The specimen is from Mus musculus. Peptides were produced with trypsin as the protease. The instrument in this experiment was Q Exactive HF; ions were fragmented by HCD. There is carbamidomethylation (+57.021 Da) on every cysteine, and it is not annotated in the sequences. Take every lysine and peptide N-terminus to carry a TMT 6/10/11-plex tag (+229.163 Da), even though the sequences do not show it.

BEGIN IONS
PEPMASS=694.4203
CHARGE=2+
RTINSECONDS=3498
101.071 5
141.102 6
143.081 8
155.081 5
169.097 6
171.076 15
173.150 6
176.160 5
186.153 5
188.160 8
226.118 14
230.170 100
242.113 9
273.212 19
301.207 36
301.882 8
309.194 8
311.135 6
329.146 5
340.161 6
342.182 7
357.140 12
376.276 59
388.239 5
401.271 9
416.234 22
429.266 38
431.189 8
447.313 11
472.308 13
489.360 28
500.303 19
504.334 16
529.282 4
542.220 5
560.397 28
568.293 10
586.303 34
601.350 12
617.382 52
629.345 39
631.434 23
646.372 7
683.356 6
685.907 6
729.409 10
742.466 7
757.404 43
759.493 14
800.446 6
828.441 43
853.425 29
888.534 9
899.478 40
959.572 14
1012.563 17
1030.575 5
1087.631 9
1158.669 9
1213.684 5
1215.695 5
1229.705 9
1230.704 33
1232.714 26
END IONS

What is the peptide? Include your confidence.
AQAEQAALK
Probability correct: 0.99

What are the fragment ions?
101.07 is immonium Q | 143.08 is int AA | 230.17 is tag ion | 273.21 is a1 | 301.21 is b1 | 311.14 is int QAE-H2O | 329.15 is int QAE | 376.28 is y1 | 401.27 is a2 | 429.27 is b2 | 472.31 is a3 | 489.36 is y2 | 500.30 is b3 | 560.40 is y3 | 601.35 is a4 | 629.35 is b4 | 631.43 is y4 | 685.91 is p-NH3²⁺ | 729.41 is a5 | 742.47 is y5-NH3 | 757.40 is b5 | 759.49 is y5 | 800.45 is a6 | 828.44 is b6 | 888.53 is y6 | 899.48 is b7 | 959.57 is y7 | 1012.56 is b8 | 1087.63 is y8

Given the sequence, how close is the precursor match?
Calculated m/z: 694.4191; error: +1.7 ppm.

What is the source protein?
Plectin (Plec, Q9QXS1), residues 2295 to 2303.

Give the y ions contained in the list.
y1, y2, y3, y4, y5, y6, y7 and y8.